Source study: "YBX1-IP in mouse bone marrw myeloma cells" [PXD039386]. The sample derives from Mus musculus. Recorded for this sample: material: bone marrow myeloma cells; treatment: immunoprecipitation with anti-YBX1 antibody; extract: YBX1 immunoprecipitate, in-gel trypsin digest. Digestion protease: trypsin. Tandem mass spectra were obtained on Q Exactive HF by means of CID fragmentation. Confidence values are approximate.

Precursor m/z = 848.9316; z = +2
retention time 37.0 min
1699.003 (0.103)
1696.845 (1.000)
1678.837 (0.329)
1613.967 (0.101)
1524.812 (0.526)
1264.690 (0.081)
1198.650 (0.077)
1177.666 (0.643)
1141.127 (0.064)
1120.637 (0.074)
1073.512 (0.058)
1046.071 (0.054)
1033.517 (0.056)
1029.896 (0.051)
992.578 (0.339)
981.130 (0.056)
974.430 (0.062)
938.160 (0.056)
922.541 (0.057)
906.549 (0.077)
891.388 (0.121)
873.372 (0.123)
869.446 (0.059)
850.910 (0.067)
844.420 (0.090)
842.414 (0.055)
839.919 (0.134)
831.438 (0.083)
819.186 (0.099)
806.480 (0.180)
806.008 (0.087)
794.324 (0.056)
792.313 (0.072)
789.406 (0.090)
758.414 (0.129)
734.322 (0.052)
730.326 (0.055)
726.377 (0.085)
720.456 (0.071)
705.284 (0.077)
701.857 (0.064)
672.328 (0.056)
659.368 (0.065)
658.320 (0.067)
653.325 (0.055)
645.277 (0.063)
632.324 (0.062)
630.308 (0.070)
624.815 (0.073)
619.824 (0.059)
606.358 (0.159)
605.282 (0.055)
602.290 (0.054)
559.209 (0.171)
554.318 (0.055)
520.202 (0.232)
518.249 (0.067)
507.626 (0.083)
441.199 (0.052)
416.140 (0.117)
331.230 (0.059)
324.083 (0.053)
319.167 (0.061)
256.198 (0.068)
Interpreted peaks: y(3) (331.23), y(5) (606.36), y(7) (806.48), y(9) (992.58), y(10) (1120.64), y(11) (1177.67), y(12) (1264.69), y(14) (1524.81), b(4) (520.20), b(6) (705.28), b(7) (792.31), b(8) (891.39), b(5)-18 (559.21), b(8)-18 (873.37), prec-18(2+) (839.92), prec (1696.85)
Likeliest peptide: (+57.02)-DPYSGQSVSLFQALK
Confidence: 75%
Alternatives: D(+57.02)PYSGQSVSLFQALK, 10%
Organism: Mus musculus